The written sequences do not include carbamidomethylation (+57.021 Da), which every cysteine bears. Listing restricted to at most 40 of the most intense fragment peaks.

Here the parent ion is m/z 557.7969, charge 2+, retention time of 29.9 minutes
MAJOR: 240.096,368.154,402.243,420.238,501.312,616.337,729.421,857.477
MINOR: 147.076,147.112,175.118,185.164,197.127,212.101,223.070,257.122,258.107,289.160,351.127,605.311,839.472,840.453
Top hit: EQQLDVLNR 99%
Molecular formula: C46H79N15O17
Monoisotopic mass: 1113.5778 Da
Mass error: +1.3 ppm
Precursor neutral mass: 1113.579 Da
Order not shown by the fragments: E1-Q2
Fragment matches:
- 175.12: y1
- 289.16: y2
- 402.24: y3
- 501.31: y4
- 616.34: y5
- 729.42: y6
- 857.48: y7
- 258.11: b2
- 839.47: y7-H2O
- 840.45: y7-NH3
- 420.24: y7-H2O^2
- 240.10: b2-H2O
- 368.15: b3-H2O
- 257.12: internal QQ

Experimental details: Protease used: trypsin. Instrument used: Q Exactive HF.